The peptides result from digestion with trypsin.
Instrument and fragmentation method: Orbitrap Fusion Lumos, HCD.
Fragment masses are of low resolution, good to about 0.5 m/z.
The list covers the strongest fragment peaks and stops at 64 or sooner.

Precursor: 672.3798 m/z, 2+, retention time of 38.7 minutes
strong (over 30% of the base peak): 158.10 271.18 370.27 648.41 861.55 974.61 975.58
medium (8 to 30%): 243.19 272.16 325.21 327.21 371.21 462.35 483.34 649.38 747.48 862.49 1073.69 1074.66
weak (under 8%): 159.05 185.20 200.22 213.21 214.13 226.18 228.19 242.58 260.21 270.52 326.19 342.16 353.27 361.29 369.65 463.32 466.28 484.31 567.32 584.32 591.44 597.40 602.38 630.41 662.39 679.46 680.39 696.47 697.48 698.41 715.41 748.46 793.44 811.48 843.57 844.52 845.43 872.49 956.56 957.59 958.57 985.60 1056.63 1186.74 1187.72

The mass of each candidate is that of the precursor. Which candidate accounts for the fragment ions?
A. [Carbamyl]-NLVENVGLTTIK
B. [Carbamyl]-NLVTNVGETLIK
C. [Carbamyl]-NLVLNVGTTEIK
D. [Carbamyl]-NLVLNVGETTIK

D
The matched b and y ions number 10 for A, 7 for B, 14 for C and 16 for D.

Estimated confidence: fairly high, 90%
Ions assigned: [(158.10, "b1"), (243.19, "a2 or y2-NH3"), (260.21, "y2"), (271.18, "b2"), (353.27, "b3-NH3"), (361.29, "y3"), (370.27, "b3"), (371.21, "b3 13C"), (462.35, "y4"), (463.32, "y4 13C"), (466.28, "b4-NH3"), (483.34, "b4"), (591.44, "y5"), (597.40, "b5"), (630.41, "y6-H2O"), (648.41, "y6"), (649.38, "y6 13C"), (679.46, "b6-NH3"), (696.47, "b6"), (747.48, "y7"), (748.46, "y7 13C"), (843.57, "y8-H2O"), (844.52, "y8-NH3"), (845.43, "y8-NH3 13C"), (861.55, "y8"), (862.49, "y8 13C"), (956.56, "y9-H2O"), (957.59, "y9-NH3"), (958.57, "y9-NH3 13C"), (974.61, "y9"), (975.58, "y9 13C"), (1073.69, "y10"), (1074.66, "y10 13C"), (1186.74, "y11"), (1187.72, "y11 13C")]